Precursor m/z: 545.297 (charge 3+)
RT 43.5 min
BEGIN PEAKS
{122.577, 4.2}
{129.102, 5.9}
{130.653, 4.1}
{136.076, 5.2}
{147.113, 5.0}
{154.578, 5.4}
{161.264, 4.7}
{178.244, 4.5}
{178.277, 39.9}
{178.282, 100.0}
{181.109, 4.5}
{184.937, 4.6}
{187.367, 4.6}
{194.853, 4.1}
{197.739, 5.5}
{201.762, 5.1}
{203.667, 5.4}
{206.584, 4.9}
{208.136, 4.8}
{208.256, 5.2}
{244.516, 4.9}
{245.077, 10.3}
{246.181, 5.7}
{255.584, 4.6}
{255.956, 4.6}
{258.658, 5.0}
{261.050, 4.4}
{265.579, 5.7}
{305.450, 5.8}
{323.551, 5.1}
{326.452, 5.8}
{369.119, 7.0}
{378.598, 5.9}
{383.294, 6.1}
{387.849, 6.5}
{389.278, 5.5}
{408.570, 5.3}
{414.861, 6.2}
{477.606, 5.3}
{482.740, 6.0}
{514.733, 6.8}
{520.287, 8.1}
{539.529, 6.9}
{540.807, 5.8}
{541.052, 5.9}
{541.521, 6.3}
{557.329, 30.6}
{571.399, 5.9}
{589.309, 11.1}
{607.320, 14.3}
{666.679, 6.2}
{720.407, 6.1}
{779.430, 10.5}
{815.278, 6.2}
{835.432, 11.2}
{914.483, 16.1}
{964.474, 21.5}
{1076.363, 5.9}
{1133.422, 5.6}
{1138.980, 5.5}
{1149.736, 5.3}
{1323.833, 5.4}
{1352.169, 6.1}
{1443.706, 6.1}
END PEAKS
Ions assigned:
147.11	y1 +K
246.18	y2 +V
557.33	y5 +PDV
914.48	y8 +DEI
520.29	b4
607.32	b5 +S
720.41	b6 +I
835.43	b7 +D
964.47	b8 +E
482.74	b8++
129.10	y1-H2O
589.31	b5-H2O
136.08	immonium Y
Match: RTYVSIDEIPDVVK
Assignment confidence: 99%
Chemical formula: C73H120N18O24 | Calculated mass: 1632.8723 Da | Protein: Penicillin-binding protein 1A/1B (ponA, P39793) | Residues: 95-108 | Precursor neutral mass: 1632.869 Da | Stretches of unproven order: R1-V4, P10-V12

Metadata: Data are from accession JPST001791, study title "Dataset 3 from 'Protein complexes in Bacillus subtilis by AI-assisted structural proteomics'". The sample was prepared from Bacillus subtilis subsp. subtilis str. 168. Conditions of this sample: strain: 168; material: cells, soluble proteome; treatment: in-cell crosslinking with DSSO; extract: crosslinked peptides enriched by cation exchange and size exclusion chromatography. Protease: trypsin. For these measurements the instrument was Orbitrap Fusion Lumos.